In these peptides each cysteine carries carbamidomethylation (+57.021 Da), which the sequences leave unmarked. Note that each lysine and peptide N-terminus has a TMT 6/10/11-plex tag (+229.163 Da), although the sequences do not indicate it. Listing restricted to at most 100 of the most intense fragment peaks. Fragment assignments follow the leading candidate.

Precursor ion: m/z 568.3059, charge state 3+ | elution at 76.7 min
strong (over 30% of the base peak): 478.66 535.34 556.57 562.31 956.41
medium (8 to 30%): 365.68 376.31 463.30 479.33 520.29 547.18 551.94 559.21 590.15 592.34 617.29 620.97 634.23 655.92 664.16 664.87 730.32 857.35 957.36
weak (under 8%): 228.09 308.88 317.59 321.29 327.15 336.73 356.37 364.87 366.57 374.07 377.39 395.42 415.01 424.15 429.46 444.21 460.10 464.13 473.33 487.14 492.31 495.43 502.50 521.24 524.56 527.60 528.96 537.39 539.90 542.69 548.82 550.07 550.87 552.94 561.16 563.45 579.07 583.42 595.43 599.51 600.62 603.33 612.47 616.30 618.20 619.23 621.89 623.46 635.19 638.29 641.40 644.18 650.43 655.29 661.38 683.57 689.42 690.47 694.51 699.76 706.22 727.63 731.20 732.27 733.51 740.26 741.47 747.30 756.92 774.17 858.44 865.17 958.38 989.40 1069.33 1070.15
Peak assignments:
365.68	y5-NH3++ or y5-H2O++
376.31	y1
377.39	y1 M+1
463.30	y2
464.13	y2 M+1
478.66	b6++
520.29	y3
521.24	y3 M+1
535.34	b7++
562.31	precursor-H2O+++
592.34	b8++
616.30	y4-H2O
617.29	y4-NH3
618.20	y4-NH3 M+1
620.97	b9++
634.23	y4
635.19	y4 M+1
857.35	b5
858.44	b5 M+1
956.41	b6
957.36	b6 M+1
Putative IDs:
1) EGDYYVLNGSK (confidence 99%)
Precursor mass error: -1.2 ppm; Matched intensity: 47%; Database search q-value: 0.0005; Organism: Homo sapiens; Observed mass: 1701.896 Da; Order not shown by the fragments: E1-Y5

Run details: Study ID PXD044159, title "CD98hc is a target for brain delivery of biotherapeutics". Source species: Homo sapiens. The sample was digested using trypsin. Run on Orbitrap Fusion, fragmented with CID. Low-resolution MS/MS; allow 0.5 m/z on fragment masses.